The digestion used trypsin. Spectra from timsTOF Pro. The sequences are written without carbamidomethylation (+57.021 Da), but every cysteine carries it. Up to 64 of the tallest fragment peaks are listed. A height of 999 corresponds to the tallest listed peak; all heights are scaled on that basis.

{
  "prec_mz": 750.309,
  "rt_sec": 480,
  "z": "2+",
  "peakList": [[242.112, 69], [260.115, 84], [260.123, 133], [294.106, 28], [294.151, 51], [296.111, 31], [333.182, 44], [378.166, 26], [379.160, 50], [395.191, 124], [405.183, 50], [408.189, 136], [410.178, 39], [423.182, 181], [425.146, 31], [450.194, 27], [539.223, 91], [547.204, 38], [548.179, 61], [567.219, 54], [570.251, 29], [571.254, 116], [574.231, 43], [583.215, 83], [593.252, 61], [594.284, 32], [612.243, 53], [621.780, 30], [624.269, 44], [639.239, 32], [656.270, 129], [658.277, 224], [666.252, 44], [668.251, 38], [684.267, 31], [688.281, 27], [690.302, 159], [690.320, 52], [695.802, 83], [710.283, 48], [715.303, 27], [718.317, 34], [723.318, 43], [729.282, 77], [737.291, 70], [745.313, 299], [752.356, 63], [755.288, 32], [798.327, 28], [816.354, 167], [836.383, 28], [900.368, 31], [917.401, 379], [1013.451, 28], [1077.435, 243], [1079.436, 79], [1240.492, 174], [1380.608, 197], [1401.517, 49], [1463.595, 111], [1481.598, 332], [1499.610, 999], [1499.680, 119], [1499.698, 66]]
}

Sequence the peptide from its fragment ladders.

From precursor m/z 750.309 and charge 2+, the neutral mass comes to 1498.603 Da.

Starting from water plus a proton (19.018), the y series reads from the C-terminus:
y2 294.151: +275.133 = perhaps F + Q, or K + M(+15.99) (order unknown)
y3 408.189: +114.038 = N
y4 571.254: +163.065 = Y
y5 658.277: +87.023 = S
y6 745.313: +87.036 = S
y7 816.354: +71.041 = A
y8 917.401: +101.047 = T
y9 1077.435: +160.034 = C(+57.02)
y10 1240.492: +163.057 = Y
Between the last y ion and the whole peptide (MH+): 259.12 = perhaps C(+57.02) + V, or K + M, or M + Q (order unknown)

Start at 1.007 (a proton) and follow the b series from the N-terminus:
b? 260.123: +259.116 = perhaps C(+57.02) + V, or K + M, or M + Q (order unknown)
b? 423.182: +163.059 = Y
b? 583.215: +160.033 = C(+57.02)
b? 684.267: +101.052 = T
b? 755.288: +71.021 = A

That gives (259.116 Da)YCTASSYN(275.133 Da); these steps do not settle the rest.

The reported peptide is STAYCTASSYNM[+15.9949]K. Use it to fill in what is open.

Gap 259.116 -> STA (259.117)
Gap 275.133 -> M[+15.9949]K (275.130)
Its calculated mass is 1498.607 Da, and the precursor gives 1498.603.

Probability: 99%
Explained peaks:
242.11	b3-H2O
260.12	b3
294.15	y2
395.19	a4
405.18	b4-H2O
408.19	y3
423.18	b4
425.15	internal-YCT
450.19	y8-H2O++
539.22	y9++
571.25	y4
583.22	b5
594.28	y5-CH4SO
612.24	y10-NH3++
624.27	y11-CH4SO++
656.27	y11++
658.28	y5
666.25	b6-H2O
684.27	b6
737.29	b7-H2O
745.31	y6
752.36	y7-CH4SO
755.29	b7
816.35	y7
900.37	y8-NH3
917.40	y8
1077.44	y9
1240.49	y10
1499.61	precursor